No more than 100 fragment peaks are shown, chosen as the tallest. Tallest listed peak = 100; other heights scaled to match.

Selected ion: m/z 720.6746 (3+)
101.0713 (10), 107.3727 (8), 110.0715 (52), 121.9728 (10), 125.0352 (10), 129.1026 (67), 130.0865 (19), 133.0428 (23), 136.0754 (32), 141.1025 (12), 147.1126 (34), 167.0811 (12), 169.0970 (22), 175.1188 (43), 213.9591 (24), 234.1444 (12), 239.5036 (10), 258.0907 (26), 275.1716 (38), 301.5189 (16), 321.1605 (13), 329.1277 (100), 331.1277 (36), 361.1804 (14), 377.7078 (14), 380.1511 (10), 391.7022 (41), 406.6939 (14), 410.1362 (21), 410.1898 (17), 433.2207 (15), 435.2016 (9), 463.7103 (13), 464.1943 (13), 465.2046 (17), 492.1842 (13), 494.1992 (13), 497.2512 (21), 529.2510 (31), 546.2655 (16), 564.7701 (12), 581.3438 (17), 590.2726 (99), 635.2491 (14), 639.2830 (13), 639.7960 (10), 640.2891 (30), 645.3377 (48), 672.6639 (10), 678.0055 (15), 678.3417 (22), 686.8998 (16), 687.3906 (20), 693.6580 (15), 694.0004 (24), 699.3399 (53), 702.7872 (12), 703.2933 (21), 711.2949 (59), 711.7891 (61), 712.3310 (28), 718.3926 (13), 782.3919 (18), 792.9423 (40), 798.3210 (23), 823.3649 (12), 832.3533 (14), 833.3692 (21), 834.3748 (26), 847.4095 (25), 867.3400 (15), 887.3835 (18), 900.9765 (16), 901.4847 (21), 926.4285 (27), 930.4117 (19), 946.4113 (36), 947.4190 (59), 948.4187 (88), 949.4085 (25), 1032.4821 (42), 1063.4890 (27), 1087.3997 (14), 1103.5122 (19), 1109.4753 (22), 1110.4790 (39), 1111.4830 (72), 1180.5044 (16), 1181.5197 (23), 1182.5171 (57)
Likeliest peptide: M(+15.99)REIVHM(+15.99)QAGQC(+57.02)GNQIGAK
Confidence: 0.99
PTMs: oxidation on M1, oxidation on M7 and carbamidomethylation on C12 | Backbone bonds with an ion: 9 of 18 | Residues the ladder does not order: M1-I4, M7-Q8, G10-Q11, G13-I16, G17-A18
Fragment ions: b9-NH3 (1111.4830), y1-H2O (129.1026), precursor-CH4SO+++ (699.3399), immonium H (110.0715), b5 (645.3377), y10 (1032.4821), b6++ (391.7022), y3 (275.1716), y1 (147.1126), b8++ (529.2510), y8 (847.4095), immonium C(cam) (133.0428), IVHM(+15.99) internal (497.2512), y7 (687.3906), y1-NH3 (130.0865), y11 (1103.5122), b6 (782.3919), b5-CH4SO (581.3438), b4 (546.2655), b9++ (564.7701), immonium Q (101.0713)
Another precursor seems to contribute: C(+57.02)PAYNNQPASC(+57.02)R (2+), giving y1 (175.1188), b2 (258.0907), b3 (329.1277), y5 (590.2726), y8 (946.4113), y9 (1109.4753)

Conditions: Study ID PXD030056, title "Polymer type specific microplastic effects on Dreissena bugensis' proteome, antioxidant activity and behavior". In terms of species, the sample is from Dreissena rostriformis bugensis. Sample conditions: material: digestive gland. Proteolysis: trypsin. For these measurements the instrument was Q Exactive HF-X.